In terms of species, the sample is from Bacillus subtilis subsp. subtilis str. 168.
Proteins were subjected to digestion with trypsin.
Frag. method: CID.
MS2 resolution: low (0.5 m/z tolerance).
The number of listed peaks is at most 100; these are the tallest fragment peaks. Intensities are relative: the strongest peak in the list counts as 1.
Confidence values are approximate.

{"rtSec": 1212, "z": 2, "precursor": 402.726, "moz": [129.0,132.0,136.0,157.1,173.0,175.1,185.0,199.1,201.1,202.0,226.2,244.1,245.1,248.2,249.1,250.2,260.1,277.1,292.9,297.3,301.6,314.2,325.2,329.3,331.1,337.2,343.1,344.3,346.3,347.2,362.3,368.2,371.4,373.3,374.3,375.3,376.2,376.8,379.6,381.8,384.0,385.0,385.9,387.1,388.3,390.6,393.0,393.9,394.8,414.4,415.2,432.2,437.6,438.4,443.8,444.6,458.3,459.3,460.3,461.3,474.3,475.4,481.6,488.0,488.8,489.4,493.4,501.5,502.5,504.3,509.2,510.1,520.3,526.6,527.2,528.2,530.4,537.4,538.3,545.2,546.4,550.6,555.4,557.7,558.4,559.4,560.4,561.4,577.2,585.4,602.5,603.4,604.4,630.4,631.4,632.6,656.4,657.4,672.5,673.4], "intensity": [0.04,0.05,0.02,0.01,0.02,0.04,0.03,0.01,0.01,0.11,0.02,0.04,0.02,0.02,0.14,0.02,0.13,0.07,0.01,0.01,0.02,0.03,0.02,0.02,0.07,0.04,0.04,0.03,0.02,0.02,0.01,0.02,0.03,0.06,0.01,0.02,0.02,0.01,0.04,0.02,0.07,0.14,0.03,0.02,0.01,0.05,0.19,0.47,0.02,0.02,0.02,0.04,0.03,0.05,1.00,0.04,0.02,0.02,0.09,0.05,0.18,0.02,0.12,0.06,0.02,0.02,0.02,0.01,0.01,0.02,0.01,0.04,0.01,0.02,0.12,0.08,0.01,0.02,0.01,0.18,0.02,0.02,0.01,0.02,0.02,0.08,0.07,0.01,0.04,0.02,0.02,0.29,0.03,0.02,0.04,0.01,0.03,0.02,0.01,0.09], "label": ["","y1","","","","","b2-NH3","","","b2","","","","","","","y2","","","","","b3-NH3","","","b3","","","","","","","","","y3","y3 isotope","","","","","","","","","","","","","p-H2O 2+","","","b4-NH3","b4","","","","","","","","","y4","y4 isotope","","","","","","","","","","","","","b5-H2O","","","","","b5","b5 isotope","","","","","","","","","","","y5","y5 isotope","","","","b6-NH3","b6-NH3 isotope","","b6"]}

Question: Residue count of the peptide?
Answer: Residues: 7.

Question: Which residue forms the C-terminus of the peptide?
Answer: Leucine or isoleucine, L/I.

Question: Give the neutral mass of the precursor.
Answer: 803.437 Da. Working: subtract the proton mass 1.00728 from the m/z, then multiply by 2.

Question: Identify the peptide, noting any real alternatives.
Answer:
1. SNETIKL - 0.95

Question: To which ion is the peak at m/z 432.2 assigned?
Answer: What appears at m/z 432.2 is b4, namely the first 4 residues (SNET), charge 1+.

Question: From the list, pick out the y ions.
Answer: y1, y2, y3, y4 and y5.

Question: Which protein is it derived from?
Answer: 4-hydroxy-tetrahydrodipicolinate reductase (dapB, P42976), residues 2 to 8 (other genes whose proteins hold it: 1).

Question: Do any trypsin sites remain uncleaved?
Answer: 1 (after K6).